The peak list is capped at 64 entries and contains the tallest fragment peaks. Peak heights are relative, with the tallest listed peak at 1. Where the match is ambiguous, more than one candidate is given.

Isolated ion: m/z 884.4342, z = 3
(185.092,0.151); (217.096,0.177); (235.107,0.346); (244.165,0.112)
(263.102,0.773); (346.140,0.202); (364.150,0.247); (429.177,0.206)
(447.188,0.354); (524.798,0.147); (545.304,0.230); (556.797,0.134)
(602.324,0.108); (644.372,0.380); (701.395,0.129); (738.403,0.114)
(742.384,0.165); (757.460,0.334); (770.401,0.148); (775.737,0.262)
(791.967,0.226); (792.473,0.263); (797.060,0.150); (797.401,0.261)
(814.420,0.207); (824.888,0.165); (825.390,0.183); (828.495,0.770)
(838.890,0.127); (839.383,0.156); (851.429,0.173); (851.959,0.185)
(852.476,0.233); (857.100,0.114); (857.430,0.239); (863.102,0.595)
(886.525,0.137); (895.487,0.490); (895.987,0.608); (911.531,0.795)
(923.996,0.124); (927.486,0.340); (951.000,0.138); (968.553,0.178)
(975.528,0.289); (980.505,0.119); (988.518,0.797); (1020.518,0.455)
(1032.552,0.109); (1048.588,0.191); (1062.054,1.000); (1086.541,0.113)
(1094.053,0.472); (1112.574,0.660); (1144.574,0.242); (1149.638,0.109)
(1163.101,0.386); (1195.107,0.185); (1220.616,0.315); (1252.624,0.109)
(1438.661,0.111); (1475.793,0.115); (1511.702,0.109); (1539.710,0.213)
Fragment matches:
m/z 1062.054: y18-CH4SO++
m/z 988.518: y17-CH4SO++
m/z 911.531: y8-CH4SO+
m/z 263.102: b2+
m/z 828.495: y7+
m/z 1112.574: y19-CH4SO++
m/z 895.987: y16-CH4SO++ isotope
m/z 863.102: prec-CH4SO+++
m/z 895.487: y16-CH4SO++
m/z 1094.053: y18++
m/z 1020.518: y17++
m/z 1163.101: y20-CH4SO++
m/z 644.372: y5+
m/z 447.188: b4-H2O+
m/z 235.107: a2+
m/z 927.486: y16++
m/z 757.460: y6+
m/z 1220.616: y21-CH4SO++
m/z 975.528: y8+
m/z 364.150: b3+
m/z 1144.574: y19++
m/z 545.304: y4+
m/z 1539.710: b13+
m/z 346.140: b3-H2O+
m/z 1048.588: y9-CH4SO+
m/z 1195.107: y20++
m/z 770.401: y13++
m/z 524.798: y9-CH4SO++
m/z 556.797: y9++
m/z 838.890: b14++
m/z 1475.793: y13-CH4SO+
m/z 738.403: y13-CH4SO++
m/z 1438.661: b12+
m/z 1149.638: y10-CH4SO+
m/z 1252.624: y21++
Plausible peptides:
1. FDTTFE(cam)SARPTQTHM(ox)ALVQLER: very likely, 90%
Modifications: carbamidomethylation on E6 and oxidation on M15
Formula: C114H179N33O38S
Calculated monoisotopic mass: 2650.2810 Da
Precursor error: -0.1 ppm
Matched intensity: 72%
Backbone bonds with an ion: 14 of 21
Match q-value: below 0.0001
Protein match: NAD-dependent protein deacylase sirtuin-6 (SIRT6, Q8N6T7)
Organism: Homo sapiens
Precursor neutral mass: 2650.281 Da

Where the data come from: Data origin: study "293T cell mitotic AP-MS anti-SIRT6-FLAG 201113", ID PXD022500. Species of origin: Homo sapiens. Sample conditions: strain: HEK293T; material: cells; treatment: paclitaxel (mitotic arrest); time: mitosis; medium: DMEM with 10% fetal bovine serum; extract: anti-FLAG immunoprecipitation, in-gel digest. The peptides result from digestion with trypsin. Acquisition: HCD on Q Exactive HF.